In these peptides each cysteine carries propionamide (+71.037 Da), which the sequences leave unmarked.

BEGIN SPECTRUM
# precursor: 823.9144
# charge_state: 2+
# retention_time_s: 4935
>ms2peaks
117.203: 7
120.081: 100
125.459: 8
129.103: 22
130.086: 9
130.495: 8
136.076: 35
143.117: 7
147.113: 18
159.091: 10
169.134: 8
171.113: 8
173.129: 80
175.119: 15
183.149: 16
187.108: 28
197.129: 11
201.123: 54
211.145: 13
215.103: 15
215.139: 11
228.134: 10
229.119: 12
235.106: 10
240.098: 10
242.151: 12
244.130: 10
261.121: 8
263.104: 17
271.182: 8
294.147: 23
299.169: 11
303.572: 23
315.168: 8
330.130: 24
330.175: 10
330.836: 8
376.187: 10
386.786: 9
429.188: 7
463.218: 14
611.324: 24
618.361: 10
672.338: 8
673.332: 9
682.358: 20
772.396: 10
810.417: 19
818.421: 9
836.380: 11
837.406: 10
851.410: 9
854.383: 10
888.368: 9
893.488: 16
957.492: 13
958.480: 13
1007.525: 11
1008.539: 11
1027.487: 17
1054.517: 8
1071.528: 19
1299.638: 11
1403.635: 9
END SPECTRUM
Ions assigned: 147.113 (y1) | 294.147 (y2) | 611.324 (y5) | 682.358 (y6) | 810.417 (y7) | 957.492 (y8) | 1071.528 (y9) | 1299.638 (y11) | 201.123 (b2) | 463.218 (b4) | 837.406 (b7) | 129.103 (y1-H2O) | 130.086 (y1-NH3) | 618.361 (y6-CH4SO) | 893.488 (y8-CH4SO) | 1007.525 (y9-CH4SO) | 672.338 (b6-H2O) | 173.129 (a2) | 228.134 (LN internal) | 229.119 (DL internal) | 235.106 (FD-CO internal) | 263.104 (FD internal) | 376.187 (LFD internal) | 120.081 (F immonium)
Assignment: SLFDLNFQAGFLM(+15.99)K
P(correct): 99%
PTMs: oxidation on M13
Calculated mass: 1645.8174 Da
Error: -1.9 ppm
Share of listed intensity explained: 53%
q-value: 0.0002
From protein: NAD(P)H dehydrogenase [quinone] 1 (NQO1, A0AAA9TJ11)
Position in protein: 262-275
Taxon: Bos taurus
Observed mass: 1645.814 Da
Termini: one end was not made by the enzyme
Order taken from the database: S1-L2, G10-L12

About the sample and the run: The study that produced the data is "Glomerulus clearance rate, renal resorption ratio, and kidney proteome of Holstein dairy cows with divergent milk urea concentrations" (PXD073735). Sample source (organism): Bos taurus. The sample: strain: German Holstein; material: kidney cortex and medulla; medium: total mixed ration, 15% crude protein. The protease used was trypsin. The experiment used Q Exactive HF as its mass spectrometer.